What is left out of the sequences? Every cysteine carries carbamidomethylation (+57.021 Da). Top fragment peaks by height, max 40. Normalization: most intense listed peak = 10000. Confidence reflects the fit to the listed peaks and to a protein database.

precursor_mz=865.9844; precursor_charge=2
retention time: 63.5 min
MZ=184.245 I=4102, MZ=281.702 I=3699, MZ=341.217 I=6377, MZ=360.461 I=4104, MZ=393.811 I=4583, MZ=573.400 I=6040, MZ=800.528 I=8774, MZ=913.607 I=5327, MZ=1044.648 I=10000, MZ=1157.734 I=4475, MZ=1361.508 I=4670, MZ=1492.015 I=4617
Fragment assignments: 573.40 = y5+; 800.53 = y7+ +LN; 913.61 = y8+ +L; 1044.65 = y9+ +M; 1157.73 = y10+ +L; 341.22 = internal LLN
Proposed peptide: ISDEELMLLNLISLK, strong
Precursor error: +0.4 ppm
Intensity explained: 61%
Backbone bonds with an ion: 5 of 14
Protein match: Exocyst complex component EXO84 (EXO84, P38261)
Location: 573-587

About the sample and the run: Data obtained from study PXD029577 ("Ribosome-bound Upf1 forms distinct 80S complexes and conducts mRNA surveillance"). Species of origin: Saccharomyces cerevisiae. Recorded for this sample: method: Orbitrap Fusion Lumos, C-terminal FLAG tag dataset. Protease: trypsin.